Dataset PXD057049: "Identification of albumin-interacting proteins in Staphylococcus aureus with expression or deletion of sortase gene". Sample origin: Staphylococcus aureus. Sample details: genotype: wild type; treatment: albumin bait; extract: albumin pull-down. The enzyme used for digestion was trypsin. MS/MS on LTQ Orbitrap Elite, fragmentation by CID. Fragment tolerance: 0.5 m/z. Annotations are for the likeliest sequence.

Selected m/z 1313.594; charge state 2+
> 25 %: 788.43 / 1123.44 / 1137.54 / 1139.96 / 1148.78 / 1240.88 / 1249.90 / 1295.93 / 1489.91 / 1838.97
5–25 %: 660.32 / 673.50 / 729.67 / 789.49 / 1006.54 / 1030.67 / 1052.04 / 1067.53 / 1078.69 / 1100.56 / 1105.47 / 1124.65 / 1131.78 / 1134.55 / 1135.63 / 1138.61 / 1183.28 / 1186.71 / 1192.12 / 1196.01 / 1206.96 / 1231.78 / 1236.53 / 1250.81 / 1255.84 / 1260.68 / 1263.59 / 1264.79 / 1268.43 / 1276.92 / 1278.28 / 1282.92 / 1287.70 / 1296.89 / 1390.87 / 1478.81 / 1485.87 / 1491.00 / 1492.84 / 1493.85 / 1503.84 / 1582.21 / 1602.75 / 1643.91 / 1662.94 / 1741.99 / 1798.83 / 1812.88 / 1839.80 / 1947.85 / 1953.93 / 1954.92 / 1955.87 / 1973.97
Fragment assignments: y6 at 673.50; y7 at 788.43; y12 at 1390.87; y13 at 1503.84; y16 at 1812.88; y19²⁺ at 1131.78; b9 at 1123.44; b10 at 1236.53; b12 at 1478.81; b15 at 1838.97; b16 at 1953.93; b21²⁺ at 1240.88; y11-NH3 at 1260.68; y13-H2O at 1485.87; y17-H2O at 1954.92; y20-H2O²⁺ at 1186.71; b9-H2O at 1105.47; y10 or b19²⁺ at 1148.78; y20²⁺ or b20-H2O²⁺ at 1196.01; y7 M+1 at 789.49; b15 M+1 at 1839.80
Suggested sequence: VHKEC(+57.02)C(+57.02)HGDLLEC(+71.04)ADDRADLAK (prob. 40%)
Neutral mass: 2625.173 Da